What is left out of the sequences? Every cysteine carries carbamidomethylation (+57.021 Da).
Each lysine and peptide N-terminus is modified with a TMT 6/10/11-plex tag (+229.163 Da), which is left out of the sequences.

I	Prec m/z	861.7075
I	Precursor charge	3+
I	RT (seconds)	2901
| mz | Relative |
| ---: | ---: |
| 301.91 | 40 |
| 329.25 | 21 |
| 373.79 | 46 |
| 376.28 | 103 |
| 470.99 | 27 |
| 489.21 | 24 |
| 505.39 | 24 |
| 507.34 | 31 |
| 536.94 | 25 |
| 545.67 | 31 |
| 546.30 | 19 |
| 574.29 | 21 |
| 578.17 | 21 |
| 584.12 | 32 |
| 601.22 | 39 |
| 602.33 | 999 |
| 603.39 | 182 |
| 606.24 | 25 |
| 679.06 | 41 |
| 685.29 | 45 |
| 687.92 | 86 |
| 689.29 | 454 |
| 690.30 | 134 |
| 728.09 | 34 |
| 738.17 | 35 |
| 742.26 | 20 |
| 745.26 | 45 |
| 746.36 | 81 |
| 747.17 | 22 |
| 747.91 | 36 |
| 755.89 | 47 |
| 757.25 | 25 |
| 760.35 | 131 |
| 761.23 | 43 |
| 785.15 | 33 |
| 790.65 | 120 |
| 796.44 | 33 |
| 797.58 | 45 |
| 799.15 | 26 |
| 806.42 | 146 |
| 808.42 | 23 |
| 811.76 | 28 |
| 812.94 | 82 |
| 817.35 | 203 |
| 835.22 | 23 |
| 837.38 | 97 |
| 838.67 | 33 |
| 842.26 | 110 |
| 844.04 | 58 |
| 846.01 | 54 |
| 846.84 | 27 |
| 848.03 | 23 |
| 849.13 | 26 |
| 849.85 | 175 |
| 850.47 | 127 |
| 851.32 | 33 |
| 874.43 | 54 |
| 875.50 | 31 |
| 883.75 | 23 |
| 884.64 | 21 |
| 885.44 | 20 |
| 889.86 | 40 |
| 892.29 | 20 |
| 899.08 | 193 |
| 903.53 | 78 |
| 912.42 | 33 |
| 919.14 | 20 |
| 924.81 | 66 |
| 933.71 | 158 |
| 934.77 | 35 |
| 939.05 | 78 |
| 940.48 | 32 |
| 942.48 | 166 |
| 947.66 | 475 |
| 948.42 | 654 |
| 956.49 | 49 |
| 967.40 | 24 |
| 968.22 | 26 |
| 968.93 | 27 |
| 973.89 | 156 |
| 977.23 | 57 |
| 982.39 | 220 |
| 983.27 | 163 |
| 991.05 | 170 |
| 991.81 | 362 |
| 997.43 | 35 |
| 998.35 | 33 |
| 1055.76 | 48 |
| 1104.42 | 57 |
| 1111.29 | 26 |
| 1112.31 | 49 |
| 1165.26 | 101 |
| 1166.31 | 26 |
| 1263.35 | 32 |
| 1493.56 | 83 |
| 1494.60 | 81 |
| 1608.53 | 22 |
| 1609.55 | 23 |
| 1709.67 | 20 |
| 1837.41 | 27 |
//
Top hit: VLQDS[+79.9663]DS[+79.9663]ETEDTNASPEK [about even] or VLQDS[+79.9663]DSET[+79.9663]EDTNASPEK [less likely] or VLQDSDS[+79.9663]ET[+79.9663]EDTNASPEK [less likely]
Localization is not certain.
From protein: Claspin (CLSPN, Q9HAW4); Location: 61-78; Species: Homo sapiens; Measured neutral mass: 2582.101 Da
Peak labels for the leading candidate: 329.25 [b_1] | 376.28 [y_1] | 505.39 [y_2] | 602.33 [y_3] | 603.39 [y_3 isotope] | 685.29 [b_4] | 689.29 [y_4] | 690.30 [y_4 isotope] | 755.89 [b_11-H3PO4^2+] | 760.35 [y_5] | 761.23 [y_5 isotope] | 806.42 [b_12-H3PO4^2+] | 817.35 [y_13-H3PO4^2+] | 874.43 [y_6] | 875.50 [y_6 isotope] | 899.08 [b_14-H3PO4^2+] | 912.42 [b_13^2+] | 942.48 [b_15-H3PO4^2+] | 947.66 [b_14^2+] | 967.40 [b_6] | 982.39 [b_15-H2O^2+] | 991.05 [b_16-H3PO4^2+] | 991.81 [b_15^2+] | 1104.42 [b_17^2+] | 1165.26 [b_8-H3PO4] | 1166.31 [b_8-H3PO4 isotope] | 1263.35 [b_8] | 1493.56 [b_10] | 1494.60 [b_10 isotope] | 1608.53 [b_11] | 1609.55 [b_11 isotope] | 1709.67 [b_12]

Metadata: Sample: Homo sapiens. Sample conditions: strain: HEK293T; material: cells; extract: phosphopeptide enrichment (Fe-NTA); fraction: 2. Protease used: trypsin. Data were collected with CID fragmentation on Orbitrap Fusion Lumos. Low-resolution MS/MS; allow 0.5 m/z on fragment masses.